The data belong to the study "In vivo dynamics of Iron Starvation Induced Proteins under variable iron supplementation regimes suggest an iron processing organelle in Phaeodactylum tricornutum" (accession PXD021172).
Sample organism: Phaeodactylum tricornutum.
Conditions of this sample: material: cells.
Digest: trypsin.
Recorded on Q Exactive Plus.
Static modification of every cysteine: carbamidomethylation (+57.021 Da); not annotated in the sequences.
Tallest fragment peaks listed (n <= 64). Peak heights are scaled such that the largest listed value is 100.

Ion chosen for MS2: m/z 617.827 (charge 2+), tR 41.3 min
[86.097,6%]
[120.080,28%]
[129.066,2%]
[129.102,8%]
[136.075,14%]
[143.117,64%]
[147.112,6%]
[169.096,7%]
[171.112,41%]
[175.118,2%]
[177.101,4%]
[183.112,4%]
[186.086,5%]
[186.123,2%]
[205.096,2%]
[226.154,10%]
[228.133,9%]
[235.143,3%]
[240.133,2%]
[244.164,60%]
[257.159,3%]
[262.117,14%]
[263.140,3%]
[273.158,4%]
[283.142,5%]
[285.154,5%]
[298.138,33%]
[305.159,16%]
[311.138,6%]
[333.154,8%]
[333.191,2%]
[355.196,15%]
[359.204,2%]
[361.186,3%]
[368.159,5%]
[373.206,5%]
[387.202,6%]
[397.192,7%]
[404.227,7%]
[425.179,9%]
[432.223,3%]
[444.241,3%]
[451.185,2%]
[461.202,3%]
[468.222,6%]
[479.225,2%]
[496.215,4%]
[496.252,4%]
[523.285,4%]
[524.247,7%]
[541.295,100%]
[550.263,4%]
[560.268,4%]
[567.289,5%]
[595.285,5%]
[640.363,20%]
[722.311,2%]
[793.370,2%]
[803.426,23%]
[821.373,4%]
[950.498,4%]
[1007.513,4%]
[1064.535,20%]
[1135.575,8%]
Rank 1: VAGGFYVPAEPK 99%
Mods: none
Theoretical neutral mass: 1233.6394 Da
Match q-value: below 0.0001
Organism: Phaeodactylum tricornutum
Interpreted peaks:
[86.097,6%] (none)
[120.080,28%] (F immonium)
[129.066,2%] (AG internal)
[129.102,8%] (y1-H2O)
[136.075,14%] (Y immonium)
[143.117,64%] (a2)
[147.112,6%] (y1)
[169.096,7%] (PA internal)
[171.112,41%] (b2)
[175.118,2%] (none)
[177.101,4%] (GF-CO internal)
[183.112,4%] (none)
[186.086,5%] (AGG internal)
[186.123,2%] (none)
[205.096,2%] (GF internal)
[226.154,10%] (y2-H2O)
[228.133,9%] (b3)
[235.143,3%] (YV-CO internal)
[240.133,2%] (none)
[244.164,60%] (y2)
[257.159,3%] (a4)
[262.117,14%] (GGF internal)
[263.140,3%] (YV internal)
[273.158,4%] (none)
[283.142,5%] (FY-CO internal)
[285.154,5%] (b4)
[298.138,33%] (PAE internal)
[305.159,16%] (none)
[311.138,6%] (FY internal)
[333.154,8%] (AGGF internal)
[333.191,2%] (none)
[355.196,15%] (y3-H2O)
[359.204,2%] (none)
[361.186,3%] (none)
[368.159,5%] (GFY internal)
[373.206,5%] (y3)
[387.202,6%] (none)
[397.192,7%] (none)
[404.227,7%] (a5)
[425.179,9%] (GGFY internal)
[432.223,3%] (b5)
[444.241,3%] (y4)
[451.185,2%] (none)
[461.202,3%] (none)
[468.222,6%] (none)
[479.225,2%] (none)
[496.215,4%] (none)
[496.252,4%] (none)
[523.285,4%] (y5-H2O)
[524.247,7%] (none)
[541.295,100%] (y5)
[550.263,4%] (none)
[560.268,4%] (none)
[567.289,5%] (a6)
[595.285,5%] (b6)
[640.363,20%] (y6)
[722.311,2%] (none)
[793.370,2%] (none)
[803.426,23%] (y7)
[821.373,4%] (none)
[950.498,4%] (y8)
[1007.513,4%] (y9)
[1064.535,20%] (y10)
[1135.575,8%] (y11)